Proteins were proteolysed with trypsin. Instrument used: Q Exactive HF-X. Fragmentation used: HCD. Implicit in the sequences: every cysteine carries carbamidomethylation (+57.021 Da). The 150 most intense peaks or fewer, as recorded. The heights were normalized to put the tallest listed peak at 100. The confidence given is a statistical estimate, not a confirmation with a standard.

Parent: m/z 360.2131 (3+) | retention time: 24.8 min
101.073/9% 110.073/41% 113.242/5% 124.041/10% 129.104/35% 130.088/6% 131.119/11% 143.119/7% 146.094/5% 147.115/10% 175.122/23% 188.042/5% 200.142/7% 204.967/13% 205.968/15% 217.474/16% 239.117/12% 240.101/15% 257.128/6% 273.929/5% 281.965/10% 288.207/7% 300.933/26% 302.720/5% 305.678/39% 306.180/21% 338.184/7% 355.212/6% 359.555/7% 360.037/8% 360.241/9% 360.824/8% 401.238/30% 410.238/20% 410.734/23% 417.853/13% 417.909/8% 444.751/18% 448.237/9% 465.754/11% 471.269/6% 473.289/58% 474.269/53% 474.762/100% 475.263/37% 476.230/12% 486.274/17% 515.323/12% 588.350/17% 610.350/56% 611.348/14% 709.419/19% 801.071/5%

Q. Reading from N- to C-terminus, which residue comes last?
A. Arginine, written R.

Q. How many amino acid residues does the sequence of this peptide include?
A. 9 amino acid residues.

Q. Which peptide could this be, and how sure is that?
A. IQQVHGQIR
Chance of being right: 0.98
Not ruled out: none in contention

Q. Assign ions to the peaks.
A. 101.073 imm(Q); 110.073 imm(H); 175.122 y1; 257.128 internal QQ; 288.207 y2; 305.678 y5++; 306.180 y5++ isotope; 355.212 y6++; 410.734 y7-NH3++; 473.289 y4; 474.762 y8-NH3++; 475.263 y8-NH3++ isotope; 610.350 y5; 611.348 y5 isotope; 709.419 y6

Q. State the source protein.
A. LysR family transcriptional regulator (RAK27_06700, A0AAW9JRV8, Carnobacterium maltaromaticum), residues 82 to 90.